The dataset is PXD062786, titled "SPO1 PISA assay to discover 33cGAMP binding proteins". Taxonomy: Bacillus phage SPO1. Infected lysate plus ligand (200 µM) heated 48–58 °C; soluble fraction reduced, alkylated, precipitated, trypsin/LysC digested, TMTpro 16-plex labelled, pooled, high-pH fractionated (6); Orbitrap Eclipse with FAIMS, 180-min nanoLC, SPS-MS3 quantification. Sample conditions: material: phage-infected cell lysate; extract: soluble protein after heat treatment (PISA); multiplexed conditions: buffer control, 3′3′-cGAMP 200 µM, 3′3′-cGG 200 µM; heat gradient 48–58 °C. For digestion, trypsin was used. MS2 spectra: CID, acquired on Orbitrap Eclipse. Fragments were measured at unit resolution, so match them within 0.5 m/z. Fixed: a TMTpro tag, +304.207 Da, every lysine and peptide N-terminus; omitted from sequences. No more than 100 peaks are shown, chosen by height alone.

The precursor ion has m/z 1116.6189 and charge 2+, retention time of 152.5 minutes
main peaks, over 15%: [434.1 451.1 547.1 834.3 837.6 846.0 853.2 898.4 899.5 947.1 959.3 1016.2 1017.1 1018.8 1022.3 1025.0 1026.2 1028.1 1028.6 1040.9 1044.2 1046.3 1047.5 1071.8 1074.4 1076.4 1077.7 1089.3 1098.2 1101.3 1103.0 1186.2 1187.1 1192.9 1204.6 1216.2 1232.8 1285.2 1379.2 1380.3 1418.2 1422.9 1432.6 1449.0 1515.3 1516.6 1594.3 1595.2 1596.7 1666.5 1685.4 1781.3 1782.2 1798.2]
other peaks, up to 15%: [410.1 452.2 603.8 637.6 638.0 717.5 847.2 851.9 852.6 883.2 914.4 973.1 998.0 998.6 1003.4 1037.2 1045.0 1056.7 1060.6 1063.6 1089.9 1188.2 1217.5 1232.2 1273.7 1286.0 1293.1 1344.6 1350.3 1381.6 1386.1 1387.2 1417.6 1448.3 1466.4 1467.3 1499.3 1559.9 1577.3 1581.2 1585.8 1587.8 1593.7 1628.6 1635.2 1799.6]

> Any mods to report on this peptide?
Negative.

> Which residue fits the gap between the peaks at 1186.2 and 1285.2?
The step is 99.0; valine (V) has residue mass 99.1 and matches it.

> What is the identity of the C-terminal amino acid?
Lysine (K).

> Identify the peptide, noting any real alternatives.
ELGIETVAVYSEADK
ID confidence: 0.99
Other candidates: n/a

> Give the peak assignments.
ion	m/z
b1 or y1-NH3	434.1
y1	451.1
y1 M+1	452.2
b2	547.1
b5	846.0
b5 M+1	847.2
y5	853.2
b6	947.1
y6	1016.2
y6 M+1	1017.1
b7	1046.3
b7 M+1	1047.5
y7-NH3	1098.2
y8	1186.2
y8 M+1	1187.1
y9	1285.2
y9 M+1	1286.0
b11	1466.4
b11 M+1	1467.3
y12	1628.6
b13	1666.5

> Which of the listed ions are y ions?
y1, y5, y6, y8, y9 and y12.